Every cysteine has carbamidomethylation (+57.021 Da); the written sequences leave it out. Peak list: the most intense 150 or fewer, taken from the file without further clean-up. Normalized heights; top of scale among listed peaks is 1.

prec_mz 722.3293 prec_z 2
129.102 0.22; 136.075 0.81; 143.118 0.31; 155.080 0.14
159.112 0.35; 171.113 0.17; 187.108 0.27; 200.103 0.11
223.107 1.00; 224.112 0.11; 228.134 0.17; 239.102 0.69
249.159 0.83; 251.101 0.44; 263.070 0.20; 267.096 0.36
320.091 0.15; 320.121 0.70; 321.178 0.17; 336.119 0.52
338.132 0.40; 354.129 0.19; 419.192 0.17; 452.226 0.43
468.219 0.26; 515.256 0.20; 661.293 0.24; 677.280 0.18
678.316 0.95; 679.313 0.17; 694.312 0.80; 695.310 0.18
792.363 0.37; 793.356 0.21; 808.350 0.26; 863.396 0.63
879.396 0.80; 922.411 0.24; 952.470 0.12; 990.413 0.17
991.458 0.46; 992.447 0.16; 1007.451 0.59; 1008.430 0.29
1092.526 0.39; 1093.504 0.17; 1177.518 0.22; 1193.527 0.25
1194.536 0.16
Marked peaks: 452.23 -> y4, 694.31 -> y6, 808.35 -> y7, 879.40 -> y8, 1007.45 -> y9, 1193.53 -> y11, 251.10 -> b2, 338.13 -> b3, 863.40 -> b8, 992.45 -> b9, 677.28 -> y6-NH3, 990.41 -> y9-NH3, 320.12 -> b3-H2O, 419.19 -> b4-H2O, 223.11 -> a2, 159.11 -> int SV-CO, 187.11 -> int SV, 200.10 -> int QA, 228.13 -> int VQ, 136.08 -> Y immonium, 224.11 -> a2+i, 695.31 -> y6+i, 1194.54 -> y11+i
Peptide: SYSVQANP[+15.9949]EGGRY, low
Observed mass: 1442.644 Da

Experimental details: The sample originates from Phaeodactylum tricornutum CCAP 1055/1. The sample: strain: CCAP 1055/1; material: cells, soluble lysate fraction; extract: anti-Rubisco co-immunoprecipitation; treatment: DSP crosslinking. Digestion protease: trypsin. Fragmentation was carried out by HCD, with Q Exactive as the instrument.